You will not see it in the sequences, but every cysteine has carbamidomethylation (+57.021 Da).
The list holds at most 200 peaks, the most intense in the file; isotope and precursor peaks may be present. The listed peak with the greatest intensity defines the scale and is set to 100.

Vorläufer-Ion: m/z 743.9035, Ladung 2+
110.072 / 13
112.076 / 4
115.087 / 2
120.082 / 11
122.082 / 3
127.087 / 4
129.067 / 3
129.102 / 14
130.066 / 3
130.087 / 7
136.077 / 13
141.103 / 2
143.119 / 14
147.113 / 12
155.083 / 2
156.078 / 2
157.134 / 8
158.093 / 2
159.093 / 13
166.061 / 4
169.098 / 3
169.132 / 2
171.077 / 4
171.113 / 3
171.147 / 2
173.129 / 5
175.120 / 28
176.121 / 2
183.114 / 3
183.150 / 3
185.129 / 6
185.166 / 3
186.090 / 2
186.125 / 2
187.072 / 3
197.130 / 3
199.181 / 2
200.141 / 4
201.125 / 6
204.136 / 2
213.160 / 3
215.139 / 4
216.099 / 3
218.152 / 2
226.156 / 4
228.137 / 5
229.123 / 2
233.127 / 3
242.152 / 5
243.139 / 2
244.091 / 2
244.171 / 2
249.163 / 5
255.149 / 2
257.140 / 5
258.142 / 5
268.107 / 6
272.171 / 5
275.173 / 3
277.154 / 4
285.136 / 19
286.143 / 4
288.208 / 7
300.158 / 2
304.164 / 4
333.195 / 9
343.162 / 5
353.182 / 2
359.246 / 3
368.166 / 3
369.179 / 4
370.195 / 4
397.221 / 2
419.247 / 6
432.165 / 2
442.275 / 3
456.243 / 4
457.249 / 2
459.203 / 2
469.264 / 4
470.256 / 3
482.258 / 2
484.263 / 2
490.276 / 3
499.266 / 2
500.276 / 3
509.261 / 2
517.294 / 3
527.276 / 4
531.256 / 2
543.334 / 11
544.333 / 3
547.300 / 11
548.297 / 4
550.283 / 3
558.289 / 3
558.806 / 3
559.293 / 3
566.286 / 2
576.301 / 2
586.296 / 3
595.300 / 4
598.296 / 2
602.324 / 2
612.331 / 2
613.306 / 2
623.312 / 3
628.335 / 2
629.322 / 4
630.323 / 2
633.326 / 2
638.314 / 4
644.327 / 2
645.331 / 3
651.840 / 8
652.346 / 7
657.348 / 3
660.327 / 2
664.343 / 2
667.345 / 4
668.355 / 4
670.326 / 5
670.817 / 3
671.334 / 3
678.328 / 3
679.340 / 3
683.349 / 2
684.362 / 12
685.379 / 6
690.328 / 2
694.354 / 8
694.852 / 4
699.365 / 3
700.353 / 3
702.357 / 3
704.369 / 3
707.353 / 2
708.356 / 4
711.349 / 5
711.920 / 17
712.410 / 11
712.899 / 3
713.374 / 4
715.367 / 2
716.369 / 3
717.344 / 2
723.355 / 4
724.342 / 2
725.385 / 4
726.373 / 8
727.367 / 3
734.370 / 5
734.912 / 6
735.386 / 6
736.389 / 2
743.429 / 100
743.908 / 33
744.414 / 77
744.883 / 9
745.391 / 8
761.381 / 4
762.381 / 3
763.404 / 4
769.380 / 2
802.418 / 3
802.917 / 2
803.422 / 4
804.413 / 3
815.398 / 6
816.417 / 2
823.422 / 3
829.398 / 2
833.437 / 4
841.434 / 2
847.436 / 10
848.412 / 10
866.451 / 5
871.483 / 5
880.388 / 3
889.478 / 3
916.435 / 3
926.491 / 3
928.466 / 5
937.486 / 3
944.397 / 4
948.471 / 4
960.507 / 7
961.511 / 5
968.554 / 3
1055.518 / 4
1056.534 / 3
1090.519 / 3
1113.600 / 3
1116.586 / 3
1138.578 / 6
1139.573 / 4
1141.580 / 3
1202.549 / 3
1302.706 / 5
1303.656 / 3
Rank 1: ALGEK[Formyl]LYHGAPFR
Chance of being right: 90%
Alternatives: nothing close
PTMs: formylation on K5 | Chemical formula: C69H103N19O18 | Error: +13.2 ppm | Intensity explained: 19% | Cleavages seen: 10 of 12 | Taxon: Homo sapiens
Annotated peaks: 110.072 imm(H), 120.082 imm(F), 136.077 imm(Y), 157.134 a2, 158.093 y1-NH3, 175.120 y1, 185.129 b2, 242.152 b3, 300.158 internal-LGE, 343.162 internal-GEK[Formyl], 353.182 b4-H2O, 419.247 y3, 490.276 y4, 499.266 b9^2, 527.276 b5, 547.300 y5, 550.283 y9-NH3^2, 558.806 y9^2, 623.312 y10^2, 651.840 y11^2, 652.346 y11^2 iso1, 667.345 y6-NH3, 684.362 y6, 699.365 y12-H2O^2, 735.386 precursor-NH3^2, 803.422 b7, 847.436 y7, 960.507 y8, 961.511 y8 iso1, 1116.586 y9

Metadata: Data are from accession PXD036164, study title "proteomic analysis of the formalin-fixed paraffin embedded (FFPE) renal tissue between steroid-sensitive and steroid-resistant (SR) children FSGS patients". Organism: Homo sapiens. The digestion used trypsin. The spectra come from Q Exactive HF, and fragmentation was by HCD.